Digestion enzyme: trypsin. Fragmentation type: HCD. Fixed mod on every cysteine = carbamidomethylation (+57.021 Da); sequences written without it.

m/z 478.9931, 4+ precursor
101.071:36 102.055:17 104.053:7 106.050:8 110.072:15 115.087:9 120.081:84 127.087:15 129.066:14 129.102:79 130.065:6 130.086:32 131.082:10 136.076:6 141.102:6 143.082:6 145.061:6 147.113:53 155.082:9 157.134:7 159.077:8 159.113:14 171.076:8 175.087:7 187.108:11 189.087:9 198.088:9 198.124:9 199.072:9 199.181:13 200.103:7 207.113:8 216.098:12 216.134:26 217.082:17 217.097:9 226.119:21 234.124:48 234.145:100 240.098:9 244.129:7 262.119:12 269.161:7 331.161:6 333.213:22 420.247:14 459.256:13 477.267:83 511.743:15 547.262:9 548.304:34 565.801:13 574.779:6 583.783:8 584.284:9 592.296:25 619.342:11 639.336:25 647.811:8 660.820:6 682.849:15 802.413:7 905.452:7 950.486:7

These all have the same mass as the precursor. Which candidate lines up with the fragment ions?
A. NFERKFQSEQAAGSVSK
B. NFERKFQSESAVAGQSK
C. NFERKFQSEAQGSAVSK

Option A.

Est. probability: 99%
Labelled peaks:
m/z 234.145: y2
m/z 120.081: F immonium
m/z 477.267: y5
m/z 129.102: y1-H2O
m/z 147.113: y1
m/z 234.124: a2
m/z 101.071: Q immonium
m/z 548.304: y6
m/z 130.086: y1-NH3
m/z 216.134: y2-H2O
m/z 333.213: y3
m/z 226.119: int. GSV-H2O
m/z 102.055: E immonium
m/z 217.082: int. SE
m/z 159.113: int. SV-CO
m/z 420.247: y4
m/z 129.066: int. AG
m/z 459.256: y5-H2O
m/z 216.098: int. QS
m/z 262.119: b2
m/z 187.108: int. SV
m/z 619.342: y7
m/z 198.088: int. QS-H2O
m/z 547.262: b4
m/z 584.284: b9 2+ iso1
m/z 199.072: int. SE-H2O
m/z 115.087: int. AA-CO
m/z 189.087: int. SE-CO
m/z 583.783: b9 2+
m/z 647.811: b10 2+
m/z 200.103: int. QA
m/z 244.129: int. GSV
m/z 950.486: b7
m/z 331.161: int. GSVS
m/z 574.779: b9-H2O 2+
m/z 143.082: int. AA
m/z 145.061: int. GS